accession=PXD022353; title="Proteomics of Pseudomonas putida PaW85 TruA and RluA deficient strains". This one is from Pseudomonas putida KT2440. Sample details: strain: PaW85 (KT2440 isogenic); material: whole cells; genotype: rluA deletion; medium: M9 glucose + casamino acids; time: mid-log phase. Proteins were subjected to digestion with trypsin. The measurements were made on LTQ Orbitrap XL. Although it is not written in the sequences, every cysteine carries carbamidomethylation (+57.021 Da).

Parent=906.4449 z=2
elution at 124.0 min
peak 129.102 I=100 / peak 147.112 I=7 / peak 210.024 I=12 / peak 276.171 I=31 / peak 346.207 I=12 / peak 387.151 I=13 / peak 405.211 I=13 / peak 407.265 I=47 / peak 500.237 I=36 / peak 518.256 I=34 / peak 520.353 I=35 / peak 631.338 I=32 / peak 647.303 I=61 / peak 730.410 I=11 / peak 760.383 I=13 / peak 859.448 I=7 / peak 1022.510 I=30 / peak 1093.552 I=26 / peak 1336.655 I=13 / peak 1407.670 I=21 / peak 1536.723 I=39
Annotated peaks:
y1-H2O	129.102
y1	147.112
b2	276.171
y3	346.207
b3	405.211
y5	518.256
y6	631.338
y7	730.410
y8	859.448
y9	1022.510
y10	1093.552
y13	1407.670
y14	1536.723
Candidate sequences:
  FKEANEAYEVLGDAQK	near certain
PTMs: none | Molecular formula: C80H122N20O28 | Monoisotopic mass: 1810.8737 Da | Precursor error: +0.8 ppm | Bond coverage: 10 of 15 | From protein: Curved DNA-binding protein (cbpA, Q88DH7) | Position in protein: 46-61 | Species: Pseudomonas putida | Observed mass: 1810.875 Da | Residues the ladder does not order: F1-K2, A4-E6, G12-D13, A14-Q15